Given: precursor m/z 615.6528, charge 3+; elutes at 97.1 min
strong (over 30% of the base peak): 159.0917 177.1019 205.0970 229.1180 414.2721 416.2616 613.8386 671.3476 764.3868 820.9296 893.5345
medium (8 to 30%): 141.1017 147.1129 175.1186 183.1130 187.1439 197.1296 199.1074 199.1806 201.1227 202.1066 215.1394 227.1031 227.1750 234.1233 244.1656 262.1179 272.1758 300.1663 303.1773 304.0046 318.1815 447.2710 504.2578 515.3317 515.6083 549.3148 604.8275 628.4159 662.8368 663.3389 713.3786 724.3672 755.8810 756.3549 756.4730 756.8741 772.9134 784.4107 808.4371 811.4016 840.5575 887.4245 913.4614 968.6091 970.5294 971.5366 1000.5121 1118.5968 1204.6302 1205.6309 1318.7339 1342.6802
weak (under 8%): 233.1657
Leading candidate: GFLWDEGFHQLVIQR - near certain
Modified residues: none
Monoisotopic mass: 1843.9370 Da
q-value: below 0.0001
Protein: Mannosyl-oligosaccharide glucosidase (MOGS, A0A3Q1M9D9)
Precursor neutral mass: 1843.937 Da
Residues whose order the peaks leave open: G1-F2, G7-F8
Peak labels:
- y1+, 175.1186
- y2+, 303.1773
- y3+, 416.2616
- y4+, 515.3317
- y5+, 628.4159
- y6+, 756.4730
- y7+, 893.5345
- y7++, 447.2710
- y9++, 549.3148
- y10++, 613.8386
- y11++, 671.3476
- y12++, 764.3868
- y13++, 820.9296
- b2+, 205.0970
- b3+, 318.1815
- b4+, 504.2578
- y10-H2O++, 604.8275
- y11-NH3++, 662.8368
- y12-NH3++, 755.8810
- b3-H2O+, 300.1663
- a2+, 177.1019
- imm. W, 159.0917
- y11-NH3++ isotope, 663.3389
Apparently also in the isolation window: KIEIGDGAELTADFLYDEVHPK [z=4] - y1+ 147.1129, y2+ 244.1656, b7+ 713.3786, y6+ 724.3672, y7+ 887.4245, b9+ 913.4614, y8+ 1000.5121

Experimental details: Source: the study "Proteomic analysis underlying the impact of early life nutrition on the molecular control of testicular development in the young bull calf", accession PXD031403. Taxonomy: Bos taurus. Sample conditions: material: testes parenchyma. Peptides were produced with trypsin as the protease. Instrument: Q Exactive (fragmentation by HCD).